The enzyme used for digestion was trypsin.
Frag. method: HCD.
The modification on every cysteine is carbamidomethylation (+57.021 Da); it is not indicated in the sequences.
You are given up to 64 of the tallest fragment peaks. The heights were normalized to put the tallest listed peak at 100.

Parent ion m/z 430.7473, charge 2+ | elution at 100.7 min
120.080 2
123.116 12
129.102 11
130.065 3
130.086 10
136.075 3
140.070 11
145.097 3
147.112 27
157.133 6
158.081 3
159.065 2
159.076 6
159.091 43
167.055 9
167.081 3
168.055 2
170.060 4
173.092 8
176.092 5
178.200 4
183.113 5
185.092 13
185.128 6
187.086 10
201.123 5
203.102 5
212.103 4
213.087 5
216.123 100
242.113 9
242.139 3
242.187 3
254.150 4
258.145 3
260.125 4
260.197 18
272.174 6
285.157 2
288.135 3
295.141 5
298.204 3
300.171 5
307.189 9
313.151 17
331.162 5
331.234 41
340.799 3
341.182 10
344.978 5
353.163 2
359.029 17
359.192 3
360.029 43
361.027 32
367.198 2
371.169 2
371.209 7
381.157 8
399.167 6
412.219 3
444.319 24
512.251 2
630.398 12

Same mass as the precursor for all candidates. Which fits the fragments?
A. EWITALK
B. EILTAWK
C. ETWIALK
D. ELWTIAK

Answer: C

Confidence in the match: 0.98
Ions assigned:
129.102 → y1-H2O+
130.086 → y1-NH3+
147.112 → y1+
159.091 → immonium W
203.102 → a2+
213.087 → b2-H2O+
242.187 → y2-H2O+
260.197 → y2+
307.189 → y5-NH3++
331.234 → y3+
371.209 → int WIA
399.167 → b3-H2O+
444.319 → y4+
512.251 → b4-H2O+
630.398 → y5+